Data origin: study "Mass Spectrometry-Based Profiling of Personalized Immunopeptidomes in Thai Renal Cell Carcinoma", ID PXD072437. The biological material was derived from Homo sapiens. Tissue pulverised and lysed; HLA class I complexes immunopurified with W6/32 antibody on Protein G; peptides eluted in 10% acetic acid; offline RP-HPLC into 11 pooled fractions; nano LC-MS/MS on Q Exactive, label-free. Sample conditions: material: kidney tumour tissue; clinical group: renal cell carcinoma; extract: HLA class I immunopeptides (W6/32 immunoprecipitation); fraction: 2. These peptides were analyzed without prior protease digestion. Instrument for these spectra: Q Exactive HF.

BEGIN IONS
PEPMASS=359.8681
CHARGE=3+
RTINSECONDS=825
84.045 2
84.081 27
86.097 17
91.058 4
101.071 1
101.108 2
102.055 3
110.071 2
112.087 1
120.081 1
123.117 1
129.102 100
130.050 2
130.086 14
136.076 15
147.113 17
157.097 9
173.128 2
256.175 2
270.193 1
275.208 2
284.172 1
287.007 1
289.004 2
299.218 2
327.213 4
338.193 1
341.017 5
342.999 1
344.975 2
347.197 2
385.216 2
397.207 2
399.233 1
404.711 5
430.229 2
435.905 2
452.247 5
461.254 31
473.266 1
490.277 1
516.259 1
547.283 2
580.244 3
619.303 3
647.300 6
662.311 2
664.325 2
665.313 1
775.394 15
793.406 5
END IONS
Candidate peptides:
#1 GVLDRMMKK (0.98)
Molecular formula: C45H84N14O12S2
Calculated monoisotopic mass: 1076.5835 Da
Precursor error: -0.9 ppm
Intensity explained: 70%
Bonds covered: 5 of 8
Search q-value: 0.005
From protein: Protein S100-A11 (S100A11, P31949)
Residues: 58-66
Peak assignments: 147.113 -> y1, 275.208 -> y2, 347.197 -> y5²⁺, 404.711 -> y6²⁺, 461.254 -> y7²⁺, 157.097 -> b2, 130.086 -> y1-NH3, 452.247 -> y7-H2O²⁺, 129.102 -> a2, 385.216 -> int LDR, 516.259 -> int LDRM, 547.283 -> int RMMK, 84.081 -> imm(K-NH3), 86.097 -> imm(L/I), 101.108 -> imm(K), 112.087 -> imm(R-NH3)